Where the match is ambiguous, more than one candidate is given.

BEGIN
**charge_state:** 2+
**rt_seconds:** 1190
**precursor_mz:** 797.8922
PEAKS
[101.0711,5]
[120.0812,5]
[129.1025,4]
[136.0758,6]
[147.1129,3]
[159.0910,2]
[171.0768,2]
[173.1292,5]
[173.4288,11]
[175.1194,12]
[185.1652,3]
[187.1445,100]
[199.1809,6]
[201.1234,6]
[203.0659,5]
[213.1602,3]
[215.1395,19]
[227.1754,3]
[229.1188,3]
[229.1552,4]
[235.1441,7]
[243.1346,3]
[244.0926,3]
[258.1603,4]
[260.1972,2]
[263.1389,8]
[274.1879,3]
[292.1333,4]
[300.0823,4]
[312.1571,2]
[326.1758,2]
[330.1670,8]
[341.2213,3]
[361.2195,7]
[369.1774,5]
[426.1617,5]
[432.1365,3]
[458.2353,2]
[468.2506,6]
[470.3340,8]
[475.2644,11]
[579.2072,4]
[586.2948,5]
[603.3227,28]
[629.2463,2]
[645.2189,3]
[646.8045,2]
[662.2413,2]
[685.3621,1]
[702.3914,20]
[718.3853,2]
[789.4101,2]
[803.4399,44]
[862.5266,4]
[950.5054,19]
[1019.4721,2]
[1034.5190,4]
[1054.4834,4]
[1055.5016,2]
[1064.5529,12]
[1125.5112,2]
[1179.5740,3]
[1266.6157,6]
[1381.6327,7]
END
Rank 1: LINEAGSSGDFETVR (confidence 0.90)
Modifications: none
Molecular formula: C67H107N19O26
Calculated mass: 1593.7635 Da
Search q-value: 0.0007
Residues the ladder does not order: G6-S7, S8-T13
Ions assigned:
120.0812  imm. F
175.1194  y1+
199.1809  a2+
227.1754  b2+
274.1879  y2+
341.2213  b3+
685.3621  b7+
1054.4834  y10+
1125.5112  y11+

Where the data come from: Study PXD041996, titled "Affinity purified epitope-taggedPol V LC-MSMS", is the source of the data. Taxonomy: Arabidopsis thaliana. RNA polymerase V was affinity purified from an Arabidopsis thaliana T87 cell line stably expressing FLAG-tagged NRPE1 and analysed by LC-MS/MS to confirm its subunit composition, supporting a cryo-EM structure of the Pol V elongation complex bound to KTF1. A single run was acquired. Digestion protease: trypsin. The instrument in this experiment was Q Exactive; ions were fragmented by HCD.